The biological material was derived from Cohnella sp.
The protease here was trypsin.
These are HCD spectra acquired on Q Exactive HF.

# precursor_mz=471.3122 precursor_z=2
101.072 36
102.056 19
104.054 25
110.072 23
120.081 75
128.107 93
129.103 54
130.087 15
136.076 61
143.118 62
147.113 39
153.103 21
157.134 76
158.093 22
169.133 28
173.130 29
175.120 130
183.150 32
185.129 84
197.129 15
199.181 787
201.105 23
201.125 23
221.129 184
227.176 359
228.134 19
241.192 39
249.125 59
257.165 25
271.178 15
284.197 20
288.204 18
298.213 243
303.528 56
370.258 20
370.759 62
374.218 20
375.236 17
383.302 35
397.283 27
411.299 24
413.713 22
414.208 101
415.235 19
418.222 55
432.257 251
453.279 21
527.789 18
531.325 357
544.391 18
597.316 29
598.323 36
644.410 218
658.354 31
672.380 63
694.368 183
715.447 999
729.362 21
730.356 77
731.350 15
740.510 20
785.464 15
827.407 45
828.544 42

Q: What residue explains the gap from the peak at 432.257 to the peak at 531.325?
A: Difference 99.068, in line with valine (V) (residue mass 99.068).

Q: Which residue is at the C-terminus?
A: R, arginine.

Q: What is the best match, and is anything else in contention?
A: LIALVGSLR
Match probability: 0.99
Other candidates: none found

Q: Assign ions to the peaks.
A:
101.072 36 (unassigned)
102.056 19 (unassigned)
104.054 25 (unassigned)
110.072 23 (unassigned)
120.081 75 (unassigned)
128.107 93 (unassigned)
129.103 54 (unassigned)
130.087 15 (unassigned)
136.076 61 (unassigned)
143.118 62 (unassigned)
147.113 39 (unassigned)
153.103 21 (unassigned)
157.134 76 (internal-IA-CO)
158.093 22 (y(1)-NH3)
169.133 28 (unassigned)
173.130 29 (internal-SL-CO)
175.120 130 (y(1))
183.150 32 (unassigned)
185.129 84 (internal-IA)
197.129 15 (unassigned)
199.181 787 (a(2))
201.105 23 (unassigned)
201.125 23 (internal-SL)
221.129 184 (unassigned)
227.176 359 (b(2))
228.134 19 (unassigned)
241.192 39 (unassigned)
249.125 59 (unassigned)
257.165 25 (unassigned)
271.178 15 (y(2)-NH3)
284.197 20 (internal-ALV)
288.204 18 (y(2))
298.213 243 (b(3))
303.528 56 (unassigned)
370.258 20 (unassigned)
370.759 62 (unassigned)
374.218 20 (unassigned)
375.236 17 (y(3))
383.302 35 (a(4))
397.283 27 (internal-IALV)
411.299 24 (b(4))
413.713 22 (unassigned)
414.208 101 (unassigned)
415.235 19 (y(4)-NH3)
418.222 55 (unassigned)
432.257 251 (y(4))
453.279 21 (unassigned)
527.789 18 (unassigned)
531.325 357 (y(5))
544.391 18 (unassigned)
597.316 29 (unassigned)
598.323 36 (unassigned)
644.410 218 (y(6))
658.354 31 (unassigned)
672.380 63 (unassigned)
694.368 183 (unassigned)
715.447 999 (y(7))
729.362 21 (unassigned)
730.356 77 (unassigned)
731.350 15 (unassigned)
740.510 20 (unassigned)
785.464 15 (unassigned)
827.407 45 (unassigned)
828.544 42 (unassigned)